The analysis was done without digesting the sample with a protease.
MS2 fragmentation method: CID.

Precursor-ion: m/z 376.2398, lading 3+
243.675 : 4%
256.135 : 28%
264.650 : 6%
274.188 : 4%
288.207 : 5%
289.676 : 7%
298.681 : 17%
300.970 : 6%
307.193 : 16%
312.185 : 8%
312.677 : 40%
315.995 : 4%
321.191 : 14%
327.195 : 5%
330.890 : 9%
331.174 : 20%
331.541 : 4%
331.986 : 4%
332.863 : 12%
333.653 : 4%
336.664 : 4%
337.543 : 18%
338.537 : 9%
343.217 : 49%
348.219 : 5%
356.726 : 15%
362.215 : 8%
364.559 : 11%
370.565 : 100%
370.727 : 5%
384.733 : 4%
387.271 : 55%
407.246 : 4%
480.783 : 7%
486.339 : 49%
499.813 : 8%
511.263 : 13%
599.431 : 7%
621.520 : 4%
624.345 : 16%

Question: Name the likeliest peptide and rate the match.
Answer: KRNELVIRV (prob. 99%)

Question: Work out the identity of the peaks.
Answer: 370.565 = p-NH3+++; 387.271 = y3+; 486.339 = y4+; 312.677 = b5-NH3++; 256.135 = b4-NH3++; 624.345 = b5-NH3+; 321.191 = b5++; 511.263 = b4-NH3+; 362.215 = b6-NH3++; 312.185 = b5-H2O++; 499.813 = y8++; 599.431 = y5+; 264.650 = b4++; 370.727 = b6++; 243.675 = y4++; 274.188 = y2+

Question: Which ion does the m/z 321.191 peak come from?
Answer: The peak at m/z 321.191 is assigned to b5++, which represents the first 5 residues (KRNEL), charge 2+.

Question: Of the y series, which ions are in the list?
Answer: y2, y3, y4, y5 and y8.